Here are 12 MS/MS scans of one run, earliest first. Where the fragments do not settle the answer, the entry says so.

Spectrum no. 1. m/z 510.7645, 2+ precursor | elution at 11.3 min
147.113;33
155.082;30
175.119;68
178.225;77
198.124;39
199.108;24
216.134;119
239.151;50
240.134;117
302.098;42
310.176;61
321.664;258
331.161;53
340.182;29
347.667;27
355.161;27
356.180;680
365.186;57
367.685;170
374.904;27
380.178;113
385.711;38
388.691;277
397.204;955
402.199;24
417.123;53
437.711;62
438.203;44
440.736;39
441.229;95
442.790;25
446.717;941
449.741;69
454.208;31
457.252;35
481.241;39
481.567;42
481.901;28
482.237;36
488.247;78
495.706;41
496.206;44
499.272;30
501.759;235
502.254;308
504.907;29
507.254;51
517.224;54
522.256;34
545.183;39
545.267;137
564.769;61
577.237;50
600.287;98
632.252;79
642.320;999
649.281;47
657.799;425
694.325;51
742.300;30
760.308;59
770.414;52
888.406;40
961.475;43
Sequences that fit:
1) RGERPDYK (prob. 70%)
Matched peaks: 147.113 y1; 310.176 y2; 347.667 b6-NH3^2+; 356.180 b6^2+; 437.711 b7^2+; 499.272 b4; 501.759 prec-H2O^2+; 502.254 prec-NH3^2+; 522.256 y4; 694.325 b6-NH3
Likely also present: SKDADDQKPGPSER/3 at m/z 510.58, with 175.119 y1; 216.134 b2; 331.161 b3; 402.199 b4; 488.247 y4; 517.224 b5; 545.267 y5; 632.252 b6; 642.320 y6; 760.308 b7; 770.414 y7; 888.406 b8

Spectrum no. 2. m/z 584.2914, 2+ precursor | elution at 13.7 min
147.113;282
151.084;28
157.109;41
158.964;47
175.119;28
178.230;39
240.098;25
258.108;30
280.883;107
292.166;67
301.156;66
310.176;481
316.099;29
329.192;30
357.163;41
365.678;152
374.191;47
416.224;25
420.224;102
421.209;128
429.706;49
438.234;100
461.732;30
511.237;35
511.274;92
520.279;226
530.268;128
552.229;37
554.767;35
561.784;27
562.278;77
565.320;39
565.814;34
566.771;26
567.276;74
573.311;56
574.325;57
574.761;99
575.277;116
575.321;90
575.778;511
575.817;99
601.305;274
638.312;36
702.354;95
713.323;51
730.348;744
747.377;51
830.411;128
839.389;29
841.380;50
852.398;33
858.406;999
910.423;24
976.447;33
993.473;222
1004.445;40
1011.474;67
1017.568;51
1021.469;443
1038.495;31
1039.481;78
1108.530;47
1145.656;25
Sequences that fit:
1) RTASNAEQYK (prob. 99%)
PTMs: none
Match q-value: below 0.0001
Matched peaks: 147.113 y1; 240.098 int EQ-H2O; 258.108 int EQ; 292.166 y2-H2O; 301.156 b6^2+; 310.176 y2; 329.192 b3; 357.163 b7-NH3^2+; 365.678 b7^2+; 416.224 b4; 420.224 y3-H2O; 421.209 y3-NH3; 429.706 b8^2+; 438.234 y3; 511.237 b9^2+; 530.268 b5; 567.276 y4; 573.311 a6; 575.778 prec-NH3^2+; 601.305 b6; 638.312 y5; 702.354 a7; 713.323 b7-NH3; 730.348 b7; 830.411 a8; 839.389 y7; 841.380 b8-NH3; 858.406 b8; 910.423 y8; 993.473 a9; 1004.445 b9-NH3; 1011.474 y9; 1021.469 b9

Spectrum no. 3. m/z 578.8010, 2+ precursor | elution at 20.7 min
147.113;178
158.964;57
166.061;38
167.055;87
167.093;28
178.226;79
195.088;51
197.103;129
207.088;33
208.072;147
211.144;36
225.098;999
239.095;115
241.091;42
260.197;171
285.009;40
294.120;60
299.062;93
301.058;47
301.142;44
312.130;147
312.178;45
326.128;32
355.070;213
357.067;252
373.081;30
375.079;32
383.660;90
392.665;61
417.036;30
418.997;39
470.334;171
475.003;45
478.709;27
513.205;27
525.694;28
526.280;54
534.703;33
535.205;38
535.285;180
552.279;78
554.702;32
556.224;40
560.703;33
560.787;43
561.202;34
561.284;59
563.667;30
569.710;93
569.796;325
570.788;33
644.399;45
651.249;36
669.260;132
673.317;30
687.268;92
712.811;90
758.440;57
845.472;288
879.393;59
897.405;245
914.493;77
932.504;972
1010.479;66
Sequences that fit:
1) SHSSNSSPIIK (prob. 99%)
PTMs: none
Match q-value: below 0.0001
Matched peaks: 147.113 y1; 197.103 a2; 207.088 b2-H2O; 211.144 int PI; 225.098 b2; 260.197 y2; 294.120 b3-H2O; 312.130 b3; 383.660 b8-H2O^2+; 392.665 b8^2+; 470.334 y4; 513.205 b5; 526.280 y10-H2O^2+; 535.285 y10^2+; 569.796 prec-H2O^2+; 644.399 y6; 669.260 b7-H2O; 687.268 b7; 758.440 y7; 845.472 y8; 879.393 b9-H2O; 897.405 b9; 914.493 y9-H2O; 932.504 y9

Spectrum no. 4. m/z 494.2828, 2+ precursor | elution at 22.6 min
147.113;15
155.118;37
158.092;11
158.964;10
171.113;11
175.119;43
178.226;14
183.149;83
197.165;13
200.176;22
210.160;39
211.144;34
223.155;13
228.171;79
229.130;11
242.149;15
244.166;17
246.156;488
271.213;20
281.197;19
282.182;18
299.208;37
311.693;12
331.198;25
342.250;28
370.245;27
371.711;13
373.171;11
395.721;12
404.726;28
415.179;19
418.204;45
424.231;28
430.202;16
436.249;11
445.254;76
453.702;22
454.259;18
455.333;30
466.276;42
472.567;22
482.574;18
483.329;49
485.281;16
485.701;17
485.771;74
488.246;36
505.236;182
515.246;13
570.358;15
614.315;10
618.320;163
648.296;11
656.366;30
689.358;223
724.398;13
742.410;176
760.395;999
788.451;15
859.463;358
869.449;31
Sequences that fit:
1) KVAALSGDAR (prob. 99%)
PTMs: none
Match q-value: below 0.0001
Matched peaks: 158.092 y1-NH3; 171.113 int VA; 175.119 y1; 200.176 a2; 210.160 b2-H2O; 211.144 b2-NH3; 228.171 b2; 229.130 y2-NH3; 242.149 int VAA; 246.156 y2; 271.213 a3; 281.197 b3-H2O; 282.182 b3-NH3; 299.208 b3; 342.250 a4; 370.245 b4; 371.711 b8^2+; 373.171 int LSGD; 418.204 y4; 455.333 a5; 483.329 b5; 485.281 prec-H2O^2+; 485.771 prec-NH3^2+; 505.236 y5; 570.358 b6; 618.320 y6; 689.358 y7; 724.398 b8-H2O; 742.410 b8; 760.395 y8; 859.463 y9

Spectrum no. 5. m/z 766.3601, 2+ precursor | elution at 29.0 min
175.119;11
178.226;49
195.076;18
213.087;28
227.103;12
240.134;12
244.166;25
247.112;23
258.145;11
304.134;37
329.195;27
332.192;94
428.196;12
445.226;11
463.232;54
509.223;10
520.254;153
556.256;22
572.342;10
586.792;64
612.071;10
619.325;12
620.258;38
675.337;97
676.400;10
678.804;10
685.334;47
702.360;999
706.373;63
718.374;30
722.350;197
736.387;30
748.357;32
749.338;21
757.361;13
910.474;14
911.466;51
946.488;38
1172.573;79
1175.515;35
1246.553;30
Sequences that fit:
1) ETEPESSAEAEKPK (prob. 90%)
PTMs: none
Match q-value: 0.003
Matched peaks: 213.087 b2-H2O; 244.166 y2; 572.342 y5; 586.792 y11^2+; 757.361 prec-H2O^2+; 946.488 y9; 1172.573 y11

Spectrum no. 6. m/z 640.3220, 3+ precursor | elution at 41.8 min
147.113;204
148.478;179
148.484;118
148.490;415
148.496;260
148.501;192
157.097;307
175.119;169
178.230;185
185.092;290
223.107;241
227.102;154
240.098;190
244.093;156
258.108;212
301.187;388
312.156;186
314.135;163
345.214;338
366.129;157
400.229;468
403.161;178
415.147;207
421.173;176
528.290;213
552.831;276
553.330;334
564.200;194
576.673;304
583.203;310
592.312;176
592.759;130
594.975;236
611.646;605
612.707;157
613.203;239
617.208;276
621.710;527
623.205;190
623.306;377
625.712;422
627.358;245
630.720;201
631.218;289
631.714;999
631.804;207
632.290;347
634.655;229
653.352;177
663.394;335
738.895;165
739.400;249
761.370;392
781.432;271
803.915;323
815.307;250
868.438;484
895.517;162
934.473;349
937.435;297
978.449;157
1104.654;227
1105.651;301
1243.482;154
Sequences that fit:
1) SPEEDQEPIISHQKPGK (prob. 90%)
PTMs: none
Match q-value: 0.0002
Matched peaks: 147.113 y1; 157.097 a2; 185.092 b2; 301.187 y3; 314.135 b3; 552.831 y10^2+; 553.330 y10^2+ M+1; 738.895 y13^2+; 739.400 y13^2+ M+1; 781.432 y7; 815.307 b7; 1104.654 y10; 1105.651 y10 M+1

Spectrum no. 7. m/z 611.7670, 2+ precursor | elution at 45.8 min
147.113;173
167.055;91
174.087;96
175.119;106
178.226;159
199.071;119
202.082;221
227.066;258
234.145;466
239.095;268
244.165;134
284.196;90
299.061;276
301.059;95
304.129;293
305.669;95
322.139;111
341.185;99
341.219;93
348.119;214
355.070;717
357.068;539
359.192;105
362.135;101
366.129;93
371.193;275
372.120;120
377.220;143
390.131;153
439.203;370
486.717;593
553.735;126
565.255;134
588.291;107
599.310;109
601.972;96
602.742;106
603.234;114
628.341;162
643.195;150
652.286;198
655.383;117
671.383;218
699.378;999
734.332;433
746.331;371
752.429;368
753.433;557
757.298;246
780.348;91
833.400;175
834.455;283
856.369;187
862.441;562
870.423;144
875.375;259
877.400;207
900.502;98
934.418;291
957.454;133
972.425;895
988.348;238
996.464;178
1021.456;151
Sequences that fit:
1) NSSGPQSGWM[+15.9949]R (prob. 90%)
PTMs: oxidation on M10
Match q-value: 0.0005
Matched peaks: 174.087 a2; 175.119 y1; 202.082 b2; 439.203 y7^2+; 565.255 y4; 588.291 y5-CH4SO; 652.286 y5; 780.348 y6; 870.423 y8-CH4SO; 877.400 y7; 934.418 y8; 957.454 y9-CH4SO; 1021.456 y9
Likely also present: RVEAATAYPEGENSPDK/3 at m/z 611.96, with 147.113 y1; 359.192 y3; 628.341 b6; 699.378 b7; 746.331 y7; 862.441 b8; 875.375 y8; 972.425 y9

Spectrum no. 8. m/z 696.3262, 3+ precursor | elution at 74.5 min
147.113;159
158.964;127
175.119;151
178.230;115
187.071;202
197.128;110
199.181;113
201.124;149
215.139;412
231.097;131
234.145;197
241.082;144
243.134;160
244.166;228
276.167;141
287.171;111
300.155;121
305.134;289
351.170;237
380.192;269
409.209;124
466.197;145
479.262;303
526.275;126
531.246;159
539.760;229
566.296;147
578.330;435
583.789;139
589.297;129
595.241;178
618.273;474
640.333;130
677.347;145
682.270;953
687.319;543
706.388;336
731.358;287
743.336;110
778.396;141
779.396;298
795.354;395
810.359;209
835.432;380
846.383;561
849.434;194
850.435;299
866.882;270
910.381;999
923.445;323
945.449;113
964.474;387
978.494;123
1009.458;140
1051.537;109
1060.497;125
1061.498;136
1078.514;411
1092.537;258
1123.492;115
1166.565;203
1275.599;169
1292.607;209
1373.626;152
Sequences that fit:
1) LEHVVQEENVDISEDGM[+15.9949]K (prob. 99%)
PTMs: oxidation on M17
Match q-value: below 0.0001
Matched peaks: 147.113 y1; 201.124 int IS; 215.139 a2; 243.134 b2; 287.171 y3-CH4SO; 351.170 y3; 380.192 b3; 466.197 y4; 479.262 b4; 531.246 b9-NH3^2+; 539.760 b9^2+; 578.330 b5; 589.297 b10^2+; 595.241 y5; 618.273 y6-CH4SO; 682.270 y6; 706.388 b6; 731.358 y7-CH4SO; 795.354 y7; 835.432 b7; 846.383 y8-CH4SO; 910.381 y8; 945.449 y9-CH4SO; 964.474 b8; 1009.458 y9; 1060.497 b9-H2O; 1061.498 b9-NH3; 1078.514 b9; 1123.492 y10; 1292.607 b11

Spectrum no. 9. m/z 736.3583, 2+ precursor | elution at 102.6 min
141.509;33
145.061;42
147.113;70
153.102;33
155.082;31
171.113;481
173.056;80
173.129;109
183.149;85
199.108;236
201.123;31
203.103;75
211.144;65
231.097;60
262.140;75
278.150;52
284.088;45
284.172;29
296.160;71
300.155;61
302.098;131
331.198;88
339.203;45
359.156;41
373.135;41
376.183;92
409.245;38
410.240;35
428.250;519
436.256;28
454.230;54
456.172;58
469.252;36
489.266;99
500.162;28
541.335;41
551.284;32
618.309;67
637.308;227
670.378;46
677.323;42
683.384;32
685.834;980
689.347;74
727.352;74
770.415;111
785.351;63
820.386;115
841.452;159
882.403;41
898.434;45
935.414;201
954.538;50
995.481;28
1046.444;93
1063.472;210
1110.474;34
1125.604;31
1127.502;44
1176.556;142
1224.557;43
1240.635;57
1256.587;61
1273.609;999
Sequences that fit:
1) TPPLQDMAELNDK (prob. 99%)
PTMs: none
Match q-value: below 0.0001
Matched peaks: 147.113 y1; 171.113 a2; 183.149 int PL-CO; 199.108 b2; 211.144 int PL; 262.140 y2; 278.150 b3-H2O; 296.160 b3; 339.203 int PLQ; 359.156 y3-NH3; 376.183 y3; 409.245 b4; 436.256 int PPLQ; 454.230 int PLQD; 489.266 y4; 551.284 int PPLQD; 618.309 y5; 637.308 y11^2+; 677.323 y12-NH3^2+; 685.834 y12^2+; 689.347 y6; 727.352 prec-H2O^2+; 820.386 y7; 935.414 y8; 1046.444 y9-NH3; 1063.472 y9; 1176.556 y10; 1256.587 y11-NH3; 1273.609 y11

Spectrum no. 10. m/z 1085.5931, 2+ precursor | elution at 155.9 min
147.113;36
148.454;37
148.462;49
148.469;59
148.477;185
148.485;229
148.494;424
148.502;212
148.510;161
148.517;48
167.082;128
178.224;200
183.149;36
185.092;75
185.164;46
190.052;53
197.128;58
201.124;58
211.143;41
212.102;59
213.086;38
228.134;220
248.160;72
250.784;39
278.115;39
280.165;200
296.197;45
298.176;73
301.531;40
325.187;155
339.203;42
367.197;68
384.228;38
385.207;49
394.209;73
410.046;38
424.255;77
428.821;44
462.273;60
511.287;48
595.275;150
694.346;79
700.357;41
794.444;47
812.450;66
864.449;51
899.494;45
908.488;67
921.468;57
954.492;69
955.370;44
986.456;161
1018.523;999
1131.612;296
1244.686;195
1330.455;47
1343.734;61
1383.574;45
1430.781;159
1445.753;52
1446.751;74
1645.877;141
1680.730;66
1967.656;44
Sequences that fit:
1) LNPSLSQSVILPGGLVSMETK (prob. 99%)
PTMs: none
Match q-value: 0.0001
Matched peaks: 147.113 y1; 167.082 int PS-H2O; 183.149 int LP-CO; 185.092 int PS; 201.124 int SL; 211.143 int LP; 212.102 int NP; 228.134 b2; 248.160 y2; 280.165 int PSL-H2O; 298.176 int PSL; 325.187 b3; 385.207 int PSLS; 394.209 b4-H2O; 424.255 int PGGLV; 511.287 int PGGLVS; 595.275 y5; 694.346 y6; 864.449 y8; 908.488 b9-H2O; 921.468 y9; 1018.523 y10; 1131.612 y11; 1244.686 y12; 1430.781 y14; 1645.877 y16

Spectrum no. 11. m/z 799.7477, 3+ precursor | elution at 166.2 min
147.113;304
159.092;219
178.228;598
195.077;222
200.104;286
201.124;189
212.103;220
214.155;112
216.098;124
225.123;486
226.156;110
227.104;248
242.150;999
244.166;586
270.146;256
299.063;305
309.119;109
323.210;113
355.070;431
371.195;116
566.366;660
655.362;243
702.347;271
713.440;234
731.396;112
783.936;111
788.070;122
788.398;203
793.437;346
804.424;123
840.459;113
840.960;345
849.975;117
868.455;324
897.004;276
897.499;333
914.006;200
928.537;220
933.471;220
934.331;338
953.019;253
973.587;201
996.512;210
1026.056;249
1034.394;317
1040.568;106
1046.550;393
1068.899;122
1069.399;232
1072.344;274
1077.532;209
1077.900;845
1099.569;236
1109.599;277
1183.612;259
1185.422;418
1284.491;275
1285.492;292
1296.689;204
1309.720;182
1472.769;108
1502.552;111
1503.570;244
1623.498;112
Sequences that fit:
1) NPNNMQILYTVLQHSSELAPK (prob. 99%)
PTMs: none
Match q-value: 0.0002
Matched peaks: 147.113 y1; 195.077 b2-NH3; 212.103 b2; 226.156 y2-H2O; 244.166 y2; 309.119 b3-NH3; 655.362 y12^2+; 731.396 y7; 793.437 y14^2+; 849.975 y15^2+; 868.455 y8; 914.006 y16^2+; 996.512 y9; 1077.532 b19^2+; 1109.599 y10; 1309.720 y12; 1472.769 y13

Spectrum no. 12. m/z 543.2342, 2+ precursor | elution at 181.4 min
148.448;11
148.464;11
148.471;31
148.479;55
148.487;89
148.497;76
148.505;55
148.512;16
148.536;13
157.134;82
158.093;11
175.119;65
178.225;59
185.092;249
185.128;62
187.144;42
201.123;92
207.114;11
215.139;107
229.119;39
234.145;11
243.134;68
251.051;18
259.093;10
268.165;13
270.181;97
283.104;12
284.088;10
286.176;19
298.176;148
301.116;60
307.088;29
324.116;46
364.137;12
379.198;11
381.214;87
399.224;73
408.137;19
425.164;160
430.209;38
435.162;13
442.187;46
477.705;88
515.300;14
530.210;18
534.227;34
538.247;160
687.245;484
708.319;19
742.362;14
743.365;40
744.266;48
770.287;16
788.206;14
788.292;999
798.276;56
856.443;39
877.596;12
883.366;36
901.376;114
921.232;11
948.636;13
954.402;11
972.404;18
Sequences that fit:
1) [+42.0106]-AALTC[+45.9877]ITC[+45.9877]R (prob. 99%)
PTMs: acetylation on the N-terminus, methylthio (MMTS) blocking on C5 and methylthio (MMTS) blocking on C8
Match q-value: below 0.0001
Matched peaks: 157.134 int AL-CO; 158.093 y1-NH3; 175.119 y1; 185.092 b2; 185.128 int AL; 187.144 int LT-CO; 215.139 int LT; 251.051 int TC[+45.9877]; 268.165 int ALT-H2O; 270.181 a3; 286.176 int ALT; 298.176 b3; 307.088 y2-NH3; 324.116 y2; 364.137 int LTC[+45.9877]; 381.214 b4-H2O; 399.224 b4; 408.137 y3-NH3; 425.164 y3; 442.187 y7-H2O^2+; 477.705 y8-H2O^2+; 530.210 b5-H2O; 534.227 prec-H2O^2+; 538.247 y4; 687.245 y5; 770.287 y6-H2O; 788.292 y6; 883.366 y7-H2O; 901.376 y7; 954.402 y8-H2O; 972.404 y8

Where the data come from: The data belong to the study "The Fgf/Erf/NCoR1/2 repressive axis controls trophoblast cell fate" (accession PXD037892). Sample from Mus musculus. Digested with trypsin. Fragmentation: HCD.